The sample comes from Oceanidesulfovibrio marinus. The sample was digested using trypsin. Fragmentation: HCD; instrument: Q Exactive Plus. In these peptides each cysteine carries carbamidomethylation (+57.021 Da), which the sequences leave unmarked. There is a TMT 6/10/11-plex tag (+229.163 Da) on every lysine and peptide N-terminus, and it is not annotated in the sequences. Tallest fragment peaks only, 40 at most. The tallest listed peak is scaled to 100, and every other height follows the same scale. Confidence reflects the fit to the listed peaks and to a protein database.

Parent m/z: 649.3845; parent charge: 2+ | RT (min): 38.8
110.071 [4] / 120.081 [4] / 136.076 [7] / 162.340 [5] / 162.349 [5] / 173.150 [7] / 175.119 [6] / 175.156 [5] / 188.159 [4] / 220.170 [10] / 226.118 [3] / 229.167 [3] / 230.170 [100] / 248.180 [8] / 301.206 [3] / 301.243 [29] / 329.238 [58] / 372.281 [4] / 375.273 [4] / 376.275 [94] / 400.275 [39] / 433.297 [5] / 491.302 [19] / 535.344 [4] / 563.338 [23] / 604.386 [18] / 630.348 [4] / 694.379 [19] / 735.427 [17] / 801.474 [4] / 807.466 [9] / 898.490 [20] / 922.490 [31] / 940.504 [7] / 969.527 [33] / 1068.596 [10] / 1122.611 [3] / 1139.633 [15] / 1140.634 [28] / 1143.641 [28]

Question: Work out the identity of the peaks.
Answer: 230.170 -> intact tag; 376.275 -> y(1); 329.238 -> b(1); 400.275 -> b(2); 969.527 -> y(6); 922.490 -> b(6); 301.243 -> a(1); 563.338 -> b(3); 898.490 -> y(5); 491.302 -> y(2); 694.379 -> b(4); 604.386 -> y(3); 735.427 -> y(4); 807.466 -> b(5); 136.076 -> Y immonium; 372.281 -> a(2); 535.344 -> a(3)

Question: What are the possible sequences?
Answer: VAYMLDK (prob. 99%)

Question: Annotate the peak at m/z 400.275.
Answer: The annotation at m/z 400.275 is b(2), which stands for the first 2 residues (VA), charge 1+.

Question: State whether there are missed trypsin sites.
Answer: Zero.